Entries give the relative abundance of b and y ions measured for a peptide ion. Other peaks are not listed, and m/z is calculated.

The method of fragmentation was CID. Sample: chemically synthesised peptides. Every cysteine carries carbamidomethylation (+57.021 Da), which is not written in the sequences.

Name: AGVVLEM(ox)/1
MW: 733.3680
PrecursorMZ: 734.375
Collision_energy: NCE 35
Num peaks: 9
228.134 3 b3
295.096 16 y2
327.203 11 b4
408.180 57 y3
440.287 36 b5
507.248 32 y4
569.329 100 b6
606.317 6 y5
663.338 2 y6

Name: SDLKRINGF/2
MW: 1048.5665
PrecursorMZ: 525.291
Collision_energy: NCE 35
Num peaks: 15
166.086 2 y1
203.066 1 b2
223.108 2 y2
367.719 3 y6^2
414.240 4 b7^2
424.261 100 y7^2
442.751 6 b8^2
450.235 1 y4
481.775 4 y8^2
600.346 2 b5
606.336 10 y5
713.430 3 b6
734.431 7 y6
827.473 1 b7
847.515 2 y7

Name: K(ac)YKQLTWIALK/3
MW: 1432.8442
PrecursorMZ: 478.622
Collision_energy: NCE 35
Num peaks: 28
147.113 3 y1
222.663 1 y4^2
260.197 6 y2
295.668 3 b4^2
315.702 14 y5^2
331.234 22 y3
334.176 4 b2
352.211 26 b5^2
366.226 22 y6^2
402.734 72 b6^2
422.768 7 y7^2
444.318 43 y4
462.271 7 b3
486.797 15 y8^2
495.774 18 b7^2
550.845 8 y9^2
552.316 7 b8^2
587.835 15 b9^2
590.330 20 b4
630.397 100 y5
632.377 7 y10^2
644.377 5 b10^2
703.414 16 b5
731.445 48 y6
804.461 14 b6
844.529 2 y7
972.588 1 y8
990.541 2 b7

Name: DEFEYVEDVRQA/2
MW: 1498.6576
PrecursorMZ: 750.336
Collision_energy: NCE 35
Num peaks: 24
218.114 5 y2
245.077 7 b2
374.215 98 y3
392.145 14 b3
473.283 25 y4
490.246 5 y8^2
521.188 28 b4
554.767 4 y9^2
588.310 55 y5
628.301 33 y10^2
641.783 32 b10^2
684.251 47 b5
692.823 10 y11^2
705.812 73 b11^2
717.353 100 y6
783.320 60 b6
816.421 61 y7
912.362 36 b7
979.484 62 y8
1027.389 23 b8
1108.527 33 y9
1126.458 99 b9
1255.595 5 y10
1282.559 76 b10

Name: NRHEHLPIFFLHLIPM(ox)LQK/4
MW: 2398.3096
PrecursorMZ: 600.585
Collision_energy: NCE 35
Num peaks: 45
269.130 1 b4^2
337.660 43 b5^2
373.217 1 y6^2
394.202 58 b6^2
408.210 4 b3
442.728 1 b7^2
468.269 1 y11^3
498.289 7 y8^2
499.270 2 b8^2
505.963 4 y12^3
514.609 30 b12^3
535.291 3 y4
537.253 8 b4
538.314 25 y13^3
552.304 20 b13^3
554.831 1 y9^2
572.804 2 b9^2
576.009 3 y14^3
589.998 14 b14^3
621.695 2 y15^3
622.349 3 b15^3
628.365 2 y10^2
632.344 23 y5
646.338 8 b10^2
671.361 5 b16^3
674.312 11 b5
701.899 8 y11^2
702.880 13 b11^2
709.056 1 b17^3
710.396 2 y17^3
745.428 11 y6
751.742 1 b18^3
758.441 2 y12^2
762.430 3 y18^3
771.410 9 b12^2
787.396 19 b6
806.968 100 y13^2
827.952 3 b13^2
858.512 10 y7
863.510 6 y14^2
884.449 6 b7
933.020 2 b15^2
995.571 2 y8
996.561 2 y16^2
1006.538 2 b16^2

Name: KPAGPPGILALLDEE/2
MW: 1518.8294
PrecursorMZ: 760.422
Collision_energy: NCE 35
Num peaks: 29
277.103 7 y2
297.192 3 b3
354.214 4 b4
359.716 2 b8^2
392.130 14 y3
451.266 5 b5
505.214 24 y4
508.319 10 b11^2
548.319 4 b6
564.861 8 b12^2
605.341 5 b7
618.298 26 y5
622.374 53 b13^2
686.895 100 b14^2
689.335 22 y6
718.425 34 b8
802.419 14 y7
831.509 31 b9
902.546 47 b10
915.503 3 y8
972.525 2 y9
1015.630 67 b11
1069.578 3 y10
1128.714 68 b12
1166.630 5 y11
1223.652 7 y12
1243.741 32 b13
1294.689 4 y13
1372.783 3 b14

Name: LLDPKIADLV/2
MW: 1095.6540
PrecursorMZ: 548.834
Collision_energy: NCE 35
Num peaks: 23
227.175 39 b2
231.170 6 y2
284.179 3 b5^2
329.710 2 y6^2
342.202 43 b3
346.197 2 y3
378.237 2 y7^2
417.234 4 y4
433.753 7 b8^2
435.750 11 y8^2
439.255 3 b4
490.295 69 b9^2
492.292 16 y9^2
530.318 29 y5
567.350 2 b5
658.413 2 y6
680.434 4 b6
751.471 10 b7
755.466 60 y7
866.498 21 b8
870.493 100 y8
979.582 38 b9
983.577 2 y9

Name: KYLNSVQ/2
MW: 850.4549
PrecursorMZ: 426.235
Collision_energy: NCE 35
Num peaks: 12
147.076 34 y1
246.145 3 y2
292.166 2 b2
333.177 5 y3
353.200 5 b6^2
405.250 12 b3
447.220 7 y4
519.293 6 b4
560.304 3 y5
606.325 4 b5
705.393 100 b6
723.367 1 y6

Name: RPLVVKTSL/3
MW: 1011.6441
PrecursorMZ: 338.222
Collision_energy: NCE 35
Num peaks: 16
132.102 3 y1
219.134 2 y2
233.660 15 b4^2
254.161 33 b2
274.176 23 y5^2
283.195 10 b5^2
320.182 5 y3
323.710 9 y6^2
367.245 38 b3
380.252 100 y7^2
397.766 1 b7^2
441.282 22 b8^2
448.277 20 y4
466.314 22 b4
547.345 55 y5
646.413 2 y6

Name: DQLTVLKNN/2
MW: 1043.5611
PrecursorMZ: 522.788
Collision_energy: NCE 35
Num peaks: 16
244.093 77 b2
247.104 16 y2
357.177 47 b3
375.199 60 y3
399.740 2 b7^2
456.761 19 b8^2
458.225 37 b4
465.274 19 y8^2
488.283 93 y4
557.293 19 b5
587.351 53 y5
670.377 58 b6
688.399 100 y6
798.472 21 b7
801.483 63 y7
912.515 30 b8

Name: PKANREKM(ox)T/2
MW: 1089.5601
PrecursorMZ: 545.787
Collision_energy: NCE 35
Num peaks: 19
226.155 22 b2
267.101 13 y2
297.192 7 b3
348.693 4 b6^2
395.196 10 y3
397.695 4 y6^2
411.235 4 b4
412.741 40 b7^2
433.213 9 y7^2
486.258 98 b8^2
497.261 45 y8^2
524.238 40 y4
567.336 7 b5
680.340 4 y5
696.379 22 b6
794.383 16 y6
824.474 58 b7
865.420 100 y7
993.515 4 y8